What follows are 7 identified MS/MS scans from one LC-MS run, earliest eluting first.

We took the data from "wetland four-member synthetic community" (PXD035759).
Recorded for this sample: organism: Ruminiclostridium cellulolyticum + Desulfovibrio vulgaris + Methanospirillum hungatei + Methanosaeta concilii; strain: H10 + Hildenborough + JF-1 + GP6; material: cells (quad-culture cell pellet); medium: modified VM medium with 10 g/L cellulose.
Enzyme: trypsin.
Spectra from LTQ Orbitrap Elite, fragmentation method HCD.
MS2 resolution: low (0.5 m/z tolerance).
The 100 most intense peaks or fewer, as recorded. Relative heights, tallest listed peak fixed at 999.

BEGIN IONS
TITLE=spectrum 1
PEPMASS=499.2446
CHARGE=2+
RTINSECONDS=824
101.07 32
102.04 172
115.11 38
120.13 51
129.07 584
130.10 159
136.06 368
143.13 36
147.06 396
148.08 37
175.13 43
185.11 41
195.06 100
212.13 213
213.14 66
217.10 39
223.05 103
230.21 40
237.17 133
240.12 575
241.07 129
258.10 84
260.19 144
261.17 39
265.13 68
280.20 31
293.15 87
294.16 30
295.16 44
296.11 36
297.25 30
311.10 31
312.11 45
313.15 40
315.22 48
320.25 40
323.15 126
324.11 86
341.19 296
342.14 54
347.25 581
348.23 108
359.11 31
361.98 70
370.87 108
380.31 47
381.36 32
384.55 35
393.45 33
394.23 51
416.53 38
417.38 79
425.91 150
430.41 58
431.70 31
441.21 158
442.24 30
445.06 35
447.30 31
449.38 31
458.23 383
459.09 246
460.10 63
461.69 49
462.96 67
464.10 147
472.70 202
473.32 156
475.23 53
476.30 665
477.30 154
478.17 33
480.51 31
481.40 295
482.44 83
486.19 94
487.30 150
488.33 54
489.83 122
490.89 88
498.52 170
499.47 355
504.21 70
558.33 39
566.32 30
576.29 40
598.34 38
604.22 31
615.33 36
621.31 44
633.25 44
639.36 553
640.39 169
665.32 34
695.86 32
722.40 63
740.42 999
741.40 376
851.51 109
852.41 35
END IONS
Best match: EQTYESLK (confidence 99%)
PTMs: none
Elemental formula: C43H68N10O17
Bond coverage: 6 of 7
Annotated peaks:
a1: 102.04
y1-H2O: 129.07
imm Y: 136.06
y1: 147.06
b2-H2O: 240.12
b2: 258.10
y2: 260.19
b3-H2O: 341.19
y3: 347.25
b3: 359.11
y6^2: 370.87
y4: 476.30
y4 13C: 477.30
b4-H2O: 504.21
y5-H2O: 621.31
b5-H2O: 633.25
y5: 639.36
y5 13C: 640.39
y6-H2O: 722.40
y6: 740.42
y6 13C: 741.40
b7 or y7-NH3: 851.51

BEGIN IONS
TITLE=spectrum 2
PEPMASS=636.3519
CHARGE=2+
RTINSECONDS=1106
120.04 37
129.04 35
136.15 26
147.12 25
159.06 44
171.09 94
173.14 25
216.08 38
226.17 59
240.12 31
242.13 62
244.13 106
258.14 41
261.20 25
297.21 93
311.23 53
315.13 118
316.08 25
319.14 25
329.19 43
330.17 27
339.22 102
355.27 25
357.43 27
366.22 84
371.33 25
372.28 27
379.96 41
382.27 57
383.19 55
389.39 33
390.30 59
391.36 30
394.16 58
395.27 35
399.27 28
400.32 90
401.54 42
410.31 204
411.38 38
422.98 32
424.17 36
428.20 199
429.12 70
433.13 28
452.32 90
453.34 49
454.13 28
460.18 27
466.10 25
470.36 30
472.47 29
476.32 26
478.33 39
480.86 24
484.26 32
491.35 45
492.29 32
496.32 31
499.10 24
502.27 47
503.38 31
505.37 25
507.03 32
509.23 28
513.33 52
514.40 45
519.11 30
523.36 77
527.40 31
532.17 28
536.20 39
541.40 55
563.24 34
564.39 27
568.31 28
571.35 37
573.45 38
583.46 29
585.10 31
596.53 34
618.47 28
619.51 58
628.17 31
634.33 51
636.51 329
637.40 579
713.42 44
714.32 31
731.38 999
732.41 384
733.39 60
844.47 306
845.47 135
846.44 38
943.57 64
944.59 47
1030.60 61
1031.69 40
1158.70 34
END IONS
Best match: IGASVIPASGGNTK (confidence 98%)
PTMs: none
Elemental formula: C54H94N16O19
Bond coverage: 10 of 13
Annotated peaks:
y1: 147.12
b2: 171.09
b3: 242.13
b4-H2O: 311.23
b4: 329.19
y8^2: 366.22
a5: 400.32
b5-H2O: 410.31
b5-H2O 13C: 411.38
b5: 428.20
b5 13C: 429.12
y5: 476.32
a6: 513.33
b6-H2O: 523.36
b6: 541.40
y6: 563.24
y7: 634.33
y8-H2O: 713.42
y8: 731.38
y8 13C: 732.41
y9: 844.47
y9 13C: 845.47
y10: 943.57
y10 13C: 944.59
y11: 1030.60
y11 13C: 1031.69
y13: 1158.70

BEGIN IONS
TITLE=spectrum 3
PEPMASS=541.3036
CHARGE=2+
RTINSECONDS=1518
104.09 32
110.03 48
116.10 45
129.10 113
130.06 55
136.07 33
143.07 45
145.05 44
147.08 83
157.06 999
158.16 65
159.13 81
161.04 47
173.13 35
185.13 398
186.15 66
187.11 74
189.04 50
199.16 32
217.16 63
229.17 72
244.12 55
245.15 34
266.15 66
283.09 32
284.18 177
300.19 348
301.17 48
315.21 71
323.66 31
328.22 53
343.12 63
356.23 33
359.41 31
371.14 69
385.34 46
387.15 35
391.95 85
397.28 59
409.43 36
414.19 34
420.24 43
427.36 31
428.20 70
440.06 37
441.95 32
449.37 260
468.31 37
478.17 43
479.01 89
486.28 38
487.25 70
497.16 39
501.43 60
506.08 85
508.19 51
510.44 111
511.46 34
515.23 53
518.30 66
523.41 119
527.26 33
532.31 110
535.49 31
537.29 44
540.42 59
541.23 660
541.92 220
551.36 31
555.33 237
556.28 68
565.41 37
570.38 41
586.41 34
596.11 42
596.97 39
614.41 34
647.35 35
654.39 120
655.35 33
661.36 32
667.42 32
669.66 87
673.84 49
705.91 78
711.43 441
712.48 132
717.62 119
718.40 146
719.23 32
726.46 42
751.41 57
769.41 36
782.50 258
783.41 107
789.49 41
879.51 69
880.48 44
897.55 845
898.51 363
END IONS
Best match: AIDAGVSALHK (confidence 99%)
PTMs: none
Elemental formula: C47H80N14O15
Bond coverage: 10 of 10
Annotated peaks:
imm H: 110.03
y1-H2O: 129.10
y1: 147.08
a2: 157.06
b2: 185.13
y2-H2O: 266.15
y2: 284.18
b3: 300.19
b4: 371.14
y8^2: 391.95
y3: 397.28
b5: 428.20
y9^2: 449.37
y4: 468.31
y10^2: 506.08
b6: 527.26
prec-H2O^2: 532.31
y5-H2O: 537.29
y5: 555.33
y5 13C: 556.28
b7: 614.41
y6: 654.39
y6 13C: 655.35
b8-H2O: 667.42
y7: 711.43
y7 13C: 712.48
y8: 782.50
y8 13C: 783.41
y9-H2O: 879.51
y9: 897.55
y9 13C: 898.51

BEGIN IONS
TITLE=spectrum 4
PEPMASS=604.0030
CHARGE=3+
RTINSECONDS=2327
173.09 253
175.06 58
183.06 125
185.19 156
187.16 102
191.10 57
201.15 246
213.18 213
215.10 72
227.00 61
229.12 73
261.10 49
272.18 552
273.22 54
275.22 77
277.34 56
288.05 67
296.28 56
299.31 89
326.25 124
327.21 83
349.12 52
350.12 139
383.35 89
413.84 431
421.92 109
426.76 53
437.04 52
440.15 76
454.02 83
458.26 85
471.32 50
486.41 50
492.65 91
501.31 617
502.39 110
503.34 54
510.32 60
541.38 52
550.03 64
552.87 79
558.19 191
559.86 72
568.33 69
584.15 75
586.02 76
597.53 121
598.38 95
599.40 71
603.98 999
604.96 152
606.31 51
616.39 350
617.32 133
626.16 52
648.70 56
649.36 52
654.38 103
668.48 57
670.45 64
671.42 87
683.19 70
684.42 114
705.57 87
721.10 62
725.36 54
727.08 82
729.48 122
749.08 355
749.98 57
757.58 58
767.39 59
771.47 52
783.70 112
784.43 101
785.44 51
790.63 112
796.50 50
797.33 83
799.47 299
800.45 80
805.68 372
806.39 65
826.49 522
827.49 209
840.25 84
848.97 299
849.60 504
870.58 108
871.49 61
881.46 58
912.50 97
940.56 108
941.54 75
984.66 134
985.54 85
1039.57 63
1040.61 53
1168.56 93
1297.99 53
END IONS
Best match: ISLSIKEVNPIDPEGAK (confidence 99%)
PTMs: none
Elemental formula: C80H136N20O27
Bond coverage: 12 of 16
Annotated peaks:
a2: 173.09
b2: 201.15
y3: 275.22
b3-H2O: 296.28
y8^2: 413.84
a5: 486.41
y5: 501.31
y5 13C: 502.39
b10^2: 541.38
y6: 616.39
y6 13C: 617.32
y13^2: 705.57
y7: 729.48
y14^2: 749.08
b7: 771.47
y15^2: 805.68
y8: 826.49
y8 13C: 827.49
y16^2: 848.97
b8: 870.58
b8 13C: 871.49
y9: 940.56
y9 13C: 941.54
b9: 984.66
b9 13C: 985.54
y10: 1039.57
y10 13C: 1040.61
y11: 1168.56

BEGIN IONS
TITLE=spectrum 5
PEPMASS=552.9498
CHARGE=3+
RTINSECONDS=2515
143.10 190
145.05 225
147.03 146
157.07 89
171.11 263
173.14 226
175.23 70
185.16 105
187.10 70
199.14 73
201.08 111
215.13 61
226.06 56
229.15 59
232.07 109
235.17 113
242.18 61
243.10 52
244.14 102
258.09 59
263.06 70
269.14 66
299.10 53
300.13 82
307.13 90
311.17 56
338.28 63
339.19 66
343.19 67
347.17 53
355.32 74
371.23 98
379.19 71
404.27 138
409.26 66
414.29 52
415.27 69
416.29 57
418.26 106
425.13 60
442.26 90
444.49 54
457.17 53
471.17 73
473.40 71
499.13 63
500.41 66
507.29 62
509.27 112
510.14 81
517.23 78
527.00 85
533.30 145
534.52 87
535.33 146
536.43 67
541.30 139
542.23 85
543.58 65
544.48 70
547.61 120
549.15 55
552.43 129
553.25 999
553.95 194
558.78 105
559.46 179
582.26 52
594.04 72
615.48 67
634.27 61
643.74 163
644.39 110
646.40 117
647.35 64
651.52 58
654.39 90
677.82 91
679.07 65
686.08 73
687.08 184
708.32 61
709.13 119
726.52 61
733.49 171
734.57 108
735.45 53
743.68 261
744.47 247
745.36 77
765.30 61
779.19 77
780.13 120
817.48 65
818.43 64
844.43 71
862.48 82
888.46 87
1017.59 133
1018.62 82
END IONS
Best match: VAAEGLVEAYIHGDGR (confidence 99%)
PTMs: none
Elemental formula: C72H113N21O24
Bond coverage: 12 of 15
Annotated peaks:
a2: 143.10
b2: 171.11
y1: 175.23
y2-NH3: 215.13
y2: 232.07
b3: 242.18
a4: 343.19
y3: 347.17
b4: 371.23
y4: 404.27
y7^2: 409.26
y9^2: 509.27
y5 or b6: 541.30
y10^2 or b11^2: 558.78
y11^2: 615.48
y12^2: 643.74
y6: 654.39
y13^2: 708.32
y7: 817.48
y8: 888.46
y9: 1017.59
y9 13C: 1018.62

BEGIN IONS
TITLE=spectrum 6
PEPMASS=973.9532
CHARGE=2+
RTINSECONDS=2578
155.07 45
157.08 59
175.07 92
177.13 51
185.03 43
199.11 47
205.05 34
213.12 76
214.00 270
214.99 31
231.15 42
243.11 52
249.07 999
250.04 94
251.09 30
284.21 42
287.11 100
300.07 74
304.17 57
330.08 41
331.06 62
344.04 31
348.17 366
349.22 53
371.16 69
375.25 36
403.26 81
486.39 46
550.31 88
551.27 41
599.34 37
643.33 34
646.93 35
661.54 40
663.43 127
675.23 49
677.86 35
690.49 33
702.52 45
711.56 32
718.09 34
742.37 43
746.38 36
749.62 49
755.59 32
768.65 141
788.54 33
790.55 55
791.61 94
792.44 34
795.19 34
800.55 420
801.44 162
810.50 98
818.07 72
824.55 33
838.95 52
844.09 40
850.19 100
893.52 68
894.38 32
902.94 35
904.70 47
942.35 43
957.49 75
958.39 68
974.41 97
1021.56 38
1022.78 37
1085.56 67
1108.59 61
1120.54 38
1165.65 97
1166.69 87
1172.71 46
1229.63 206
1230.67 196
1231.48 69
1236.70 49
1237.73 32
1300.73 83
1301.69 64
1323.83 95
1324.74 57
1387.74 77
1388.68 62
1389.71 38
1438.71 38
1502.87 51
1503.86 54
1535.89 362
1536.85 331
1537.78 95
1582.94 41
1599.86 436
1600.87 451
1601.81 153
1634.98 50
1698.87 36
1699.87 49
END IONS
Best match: TM[+15.9949]VPDSAGSQFFIM[+15.9949]VER (confidence 99%)
PTMs: oxidation on M2 and oxidation on M14
Elemental formula: C84H131N21O28S2
Bond coverage: 15 of 16
Annotated peaks:
y1-H2O: 157.08
y1: 175.07
b2-H2O: 231.15
b2: 249.07
y2-NH3: 287.11
y2: 304.17
b3-H2O: 330.08
b3: 348.17
y3: 403.26
y4: 550.31
y4 13C: 551.27
y5: 663.43
a7: 690.49
y14-H2O^2: 791.61
y14^2: 800.55
y6: 810.50
y15^2: 850.19
y7: 957.49
y8: 1085.56
b11-NH3: 1120.54
y9: 1172.71
y10: 1229.63
y10 13C: 1230.67
y11: 1300.73
y11 13C: 1301.69
y12: 1387.74
y12 13C: 1388.68
y13: 1502.87
y13 13C: 1503.86
y14: 1599.86
y14 13C: 1600.87
y15: 1698.87

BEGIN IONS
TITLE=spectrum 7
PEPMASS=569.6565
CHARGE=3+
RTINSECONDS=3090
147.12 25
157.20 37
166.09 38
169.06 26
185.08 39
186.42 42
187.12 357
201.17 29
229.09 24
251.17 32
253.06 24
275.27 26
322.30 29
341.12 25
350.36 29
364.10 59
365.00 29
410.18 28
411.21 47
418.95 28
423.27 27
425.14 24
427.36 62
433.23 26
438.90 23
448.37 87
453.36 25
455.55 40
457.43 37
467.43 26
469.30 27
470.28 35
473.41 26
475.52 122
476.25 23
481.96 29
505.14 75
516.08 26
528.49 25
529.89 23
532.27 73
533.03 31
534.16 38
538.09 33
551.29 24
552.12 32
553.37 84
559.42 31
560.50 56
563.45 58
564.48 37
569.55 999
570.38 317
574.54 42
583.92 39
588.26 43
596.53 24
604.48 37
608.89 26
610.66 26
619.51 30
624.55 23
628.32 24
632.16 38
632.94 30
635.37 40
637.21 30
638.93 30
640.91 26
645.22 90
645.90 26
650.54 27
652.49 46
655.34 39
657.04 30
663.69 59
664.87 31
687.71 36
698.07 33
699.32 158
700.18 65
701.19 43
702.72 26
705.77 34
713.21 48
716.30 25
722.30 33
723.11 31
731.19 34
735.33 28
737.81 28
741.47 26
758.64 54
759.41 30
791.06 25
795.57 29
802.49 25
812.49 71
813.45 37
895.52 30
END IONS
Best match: RALENDLHLLQASVK (confidence 99%)
PTMs: none
Elemental formula: C74H127N23O23
Bond coverage: 9 of 14
Annotated peaks:
y1: 147.12
y2-NH3: 229.09
b3: 341.12
b6^2: 350.36
y8^2: 448.37
b4: 470.28
b8^2: 475.52
y9^2: 505.14
y5: 532.27
b10^2: 588.26
y11^2: 619.51
y6-NH3: 628.32
y6: 645.22
b11^2: 652.49
b6: 699.32
b6 13C: 700.18
b7: 812.49
b7 13C: 813.45
y8: 895.52